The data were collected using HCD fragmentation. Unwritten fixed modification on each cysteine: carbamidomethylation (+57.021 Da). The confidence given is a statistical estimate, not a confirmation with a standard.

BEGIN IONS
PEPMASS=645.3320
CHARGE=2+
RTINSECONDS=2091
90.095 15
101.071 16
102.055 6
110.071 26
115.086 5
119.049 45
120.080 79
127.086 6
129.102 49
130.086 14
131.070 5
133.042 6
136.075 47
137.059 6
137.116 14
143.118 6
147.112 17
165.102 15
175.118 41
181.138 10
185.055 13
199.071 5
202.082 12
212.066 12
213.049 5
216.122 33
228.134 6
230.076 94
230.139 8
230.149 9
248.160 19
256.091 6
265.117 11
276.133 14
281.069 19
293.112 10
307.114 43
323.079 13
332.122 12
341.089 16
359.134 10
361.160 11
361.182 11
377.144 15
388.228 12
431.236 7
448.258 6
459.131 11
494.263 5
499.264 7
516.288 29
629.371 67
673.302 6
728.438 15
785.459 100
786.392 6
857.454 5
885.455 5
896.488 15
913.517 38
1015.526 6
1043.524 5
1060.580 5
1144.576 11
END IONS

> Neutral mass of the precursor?
First m/z − 1.00728, then × 2: 1288.649 Da.

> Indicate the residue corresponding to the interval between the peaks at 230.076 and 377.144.
gap=147.068; residue=phenylalanine (F); residue mass=147.068

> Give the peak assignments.
175.12 (y1), 388.23 (y3), 516.29 (y4), 629.37 (y5), 728.44 (y6), 785.46 (y7), 913.52 (y8), 1060.58 (y9), 230.08 (b2), 377.14 (b3), 499.26 (y4-NH3), 896.49 (y8-NH3), 212.07 (b2-H2O), 213.05 (b2-NH3), 359.13 (b3-H2O), 202.08 (a2), 276.13 (int(FQ)), 101.07 (imm Q), 120.08 (imm F)

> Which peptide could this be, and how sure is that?
DNFQGVLQNVR (almost certain)

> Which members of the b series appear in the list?
b2 and b3.